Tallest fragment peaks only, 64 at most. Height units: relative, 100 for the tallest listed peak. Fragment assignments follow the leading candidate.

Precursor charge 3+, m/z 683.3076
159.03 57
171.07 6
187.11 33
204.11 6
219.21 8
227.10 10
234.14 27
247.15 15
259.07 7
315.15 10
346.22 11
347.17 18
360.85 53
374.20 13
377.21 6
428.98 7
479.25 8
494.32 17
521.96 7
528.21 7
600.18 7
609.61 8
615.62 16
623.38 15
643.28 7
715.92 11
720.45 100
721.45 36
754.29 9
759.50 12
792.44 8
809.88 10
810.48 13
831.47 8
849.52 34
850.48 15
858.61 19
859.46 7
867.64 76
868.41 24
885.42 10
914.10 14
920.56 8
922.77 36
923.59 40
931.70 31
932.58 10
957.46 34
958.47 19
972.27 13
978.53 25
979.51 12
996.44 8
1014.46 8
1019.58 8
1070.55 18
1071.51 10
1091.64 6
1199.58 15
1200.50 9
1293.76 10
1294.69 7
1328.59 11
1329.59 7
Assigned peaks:
ion	m/z
a2	159.03
b2	187.11
y2	234.14
b3	315.15
y3	347.17
y6²⁺	360.85
b9²⁺	479.25
y4	494.32
y5	623.38
y12²⁺	715.92
y6	720.45
y6+i	721.45
y13²⁺	759.50
y14²⁺	809.88
y7-H2O	831.47
y7	849.52
y7+i	850.48
y15-H2O²⁺	858.61
y15²⁺	867.64
y16²⁺	931.70
b9	957.46
b9+i	958.47
y8	978.53
y8+i	979.51
b10	1070.55
b10+i	1071.51
y9	1091.64
b11	1199.58
b11+i	1200.50
y11	1293.76
y11+i	1294.69
b12	1328.59
b12+i	1329.59
Possible identities:
  DAQDTSHSDIEEPEFISK (confident)
Elemental formula: C86H130N22O36; Calculated monoisotopic mass: 2046.9018 Da; Precursor error: -0.4 ppm; Backbone bonds with an ion: 14 of 17; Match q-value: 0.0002; Measured neutral mass: 2046.901 Da

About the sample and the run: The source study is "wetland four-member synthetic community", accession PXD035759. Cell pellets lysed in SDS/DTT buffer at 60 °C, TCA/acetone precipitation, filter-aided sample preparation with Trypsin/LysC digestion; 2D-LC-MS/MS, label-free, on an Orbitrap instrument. Proteolysis was carried out with trypsin. The mass spectrometer used was LTQ Orbitrap Elite, with HCD as the fragmentation method. Fragment tolerance: 0.5 m/z.